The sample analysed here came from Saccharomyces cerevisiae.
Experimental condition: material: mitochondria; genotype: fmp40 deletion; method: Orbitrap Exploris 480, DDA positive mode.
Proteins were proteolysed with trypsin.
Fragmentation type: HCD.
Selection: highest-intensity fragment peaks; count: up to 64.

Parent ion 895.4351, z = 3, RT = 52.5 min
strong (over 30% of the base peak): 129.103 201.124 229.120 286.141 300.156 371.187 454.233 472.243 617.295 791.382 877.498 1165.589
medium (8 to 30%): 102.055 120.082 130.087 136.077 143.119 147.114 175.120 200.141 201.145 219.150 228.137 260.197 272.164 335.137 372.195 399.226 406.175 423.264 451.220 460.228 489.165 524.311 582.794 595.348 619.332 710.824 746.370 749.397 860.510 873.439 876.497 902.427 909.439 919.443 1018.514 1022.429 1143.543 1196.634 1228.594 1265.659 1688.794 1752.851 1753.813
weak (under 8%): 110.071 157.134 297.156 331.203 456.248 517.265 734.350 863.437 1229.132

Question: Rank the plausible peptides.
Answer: DLGIGYNAKPDM(+15.99)EVFVQGDETLEK
Confidence: 0.99

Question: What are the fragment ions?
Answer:
- imm. E, 102.055
- imm. F, 120.082
- y1-H2O, 129.103
- y1-NH3, 130.087
- imm. Y, 136.077
- y1, 147.114
- internal AK, 200.141
- a2, 201.124
- internal VQ, 228.137
- b2, 229.120
- b3, 286.141
- internal GYN, 335.137
- b4, 399.226
- internal GYNA, 406.175
- y8-H2O^2, 451.220
- b5, 456.248
- y8^2, 460.228
- internal PDM(+15.99)E, 489.165
- y5, 619.332
- b13^2, 710.824
- y7, 791.382
- y8, 919.443
- y9, 1018.514
- y20^2, 1143.543
- y10, 1165.589
- y22^2, 1228.594

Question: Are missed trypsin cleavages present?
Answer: No, none.

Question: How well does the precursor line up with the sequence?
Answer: Calc. m/z 895.4302, error +5.5 ppm.

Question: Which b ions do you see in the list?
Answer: b2, b3, b4, b5 and b13.